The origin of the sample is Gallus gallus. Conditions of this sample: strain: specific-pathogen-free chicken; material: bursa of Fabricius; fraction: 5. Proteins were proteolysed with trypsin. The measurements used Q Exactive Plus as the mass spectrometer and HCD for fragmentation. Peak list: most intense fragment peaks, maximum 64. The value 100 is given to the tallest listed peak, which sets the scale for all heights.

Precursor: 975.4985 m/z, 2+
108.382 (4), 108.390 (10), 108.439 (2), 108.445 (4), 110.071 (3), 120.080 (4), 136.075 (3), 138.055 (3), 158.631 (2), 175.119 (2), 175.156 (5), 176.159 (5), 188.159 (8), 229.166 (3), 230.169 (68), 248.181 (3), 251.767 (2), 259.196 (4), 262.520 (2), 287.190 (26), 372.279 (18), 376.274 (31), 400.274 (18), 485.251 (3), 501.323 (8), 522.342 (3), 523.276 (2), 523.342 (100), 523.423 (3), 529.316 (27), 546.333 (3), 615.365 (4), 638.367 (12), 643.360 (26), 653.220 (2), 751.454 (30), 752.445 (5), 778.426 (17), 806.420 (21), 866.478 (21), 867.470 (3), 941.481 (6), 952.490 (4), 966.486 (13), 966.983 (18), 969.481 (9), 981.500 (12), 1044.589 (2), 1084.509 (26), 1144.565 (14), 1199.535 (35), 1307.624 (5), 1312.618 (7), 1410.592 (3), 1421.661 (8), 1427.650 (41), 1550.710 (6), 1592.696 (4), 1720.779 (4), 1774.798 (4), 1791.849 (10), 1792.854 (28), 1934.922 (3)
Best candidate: (+229.16)-GIENYYDDLDFK(+229.16), almost certain
Elemental formula: C84[13C]8H134N16[15N]2O28 | Bond coverage: 11 of 11 | Neutral mass: 1948.982 Da
Explained peaks: y1 376.274, y2 523.342, y3 638.367, y4 751.454, y5 866.478, y6 981.500, y7 1144.565, y8 1307.624, y9 1421.661, y10 1550.710, b1 287.190, b2 400.274, b3 529.316, b4 643.360, b5 806.420, b6 969.481, b7 1084.509, b8 1199.535, b9 1312.618, b10 1427.650, a1 259.196, a2 372.279, a3 501.323, a4 615.365, a5 778.426, p-H2O^2 966.486, p-NH3^2 966.983, immonium F 120.080, immonium Y 136.075, whole tag 230.169